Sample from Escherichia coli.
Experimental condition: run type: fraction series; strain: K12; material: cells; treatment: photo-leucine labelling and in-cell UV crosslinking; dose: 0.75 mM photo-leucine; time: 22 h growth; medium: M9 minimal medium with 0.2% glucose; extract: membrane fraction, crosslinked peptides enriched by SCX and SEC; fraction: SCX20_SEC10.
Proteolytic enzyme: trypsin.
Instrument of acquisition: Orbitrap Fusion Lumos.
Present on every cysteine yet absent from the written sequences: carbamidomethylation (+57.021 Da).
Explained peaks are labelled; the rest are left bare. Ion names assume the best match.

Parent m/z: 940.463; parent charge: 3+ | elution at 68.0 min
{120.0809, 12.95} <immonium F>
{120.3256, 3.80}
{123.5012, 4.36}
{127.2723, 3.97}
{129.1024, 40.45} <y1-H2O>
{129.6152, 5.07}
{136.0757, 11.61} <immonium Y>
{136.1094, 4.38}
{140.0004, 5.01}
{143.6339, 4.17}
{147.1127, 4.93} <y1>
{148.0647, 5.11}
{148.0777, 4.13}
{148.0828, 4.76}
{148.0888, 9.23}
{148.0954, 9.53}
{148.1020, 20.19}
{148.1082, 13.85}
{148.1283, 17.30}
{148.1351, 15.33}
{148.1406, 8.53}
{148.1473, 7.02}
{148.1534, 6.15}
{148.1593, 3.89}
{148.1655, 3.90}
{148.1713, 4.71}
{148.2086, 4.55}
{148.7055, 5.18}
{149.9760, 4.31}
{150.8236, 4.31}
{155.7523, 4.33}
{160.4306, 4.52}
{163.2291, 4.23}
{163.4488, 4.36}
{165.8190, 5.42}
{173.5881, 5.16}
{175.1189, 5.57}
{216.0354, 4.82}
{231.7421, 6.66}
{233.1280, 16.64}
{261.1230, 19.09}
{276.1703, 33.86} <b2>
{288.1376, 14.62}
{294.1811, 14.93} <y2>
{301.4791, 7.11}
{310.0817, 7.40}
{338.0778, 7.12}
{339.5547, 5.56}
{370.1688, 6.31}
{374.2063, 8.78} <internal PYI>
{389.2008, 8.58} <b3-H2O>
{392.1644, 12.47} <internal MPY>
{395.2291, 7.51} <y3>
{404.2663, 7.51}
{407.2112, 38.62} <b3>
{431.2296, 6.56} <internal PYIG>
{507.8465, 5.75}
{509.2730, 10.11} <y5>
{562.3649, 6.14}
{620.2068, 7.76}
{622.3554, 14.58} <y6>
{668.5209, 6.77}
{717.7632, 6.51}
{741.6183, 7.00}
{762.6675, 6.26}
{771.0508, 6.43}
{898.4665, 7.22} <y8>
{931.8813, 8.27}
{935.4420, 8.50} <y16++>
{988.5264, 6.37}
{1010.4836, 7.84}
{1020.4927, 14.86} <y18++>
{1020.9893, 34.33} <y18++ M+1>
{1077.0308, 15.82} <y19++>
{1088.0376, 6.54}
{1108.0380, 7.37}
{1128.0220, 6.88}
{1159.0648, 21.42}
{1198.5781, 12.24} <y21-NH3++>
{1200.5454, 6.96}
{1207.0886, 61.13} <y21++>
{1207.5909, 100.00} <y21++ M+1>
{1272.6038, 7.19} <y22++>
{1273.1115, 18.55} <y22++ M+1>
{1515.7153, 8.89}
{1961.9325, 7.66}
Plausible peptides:
- FKMPYIGLTGSYRYEDFELGGTFK, probability 0.90
Mods: none
Matched intensity: 52%
Cleavages seen: 11 of 23
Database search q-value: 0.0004
Protein's organism: Escherichia coli
Measured neutral mass: 2818.367 Da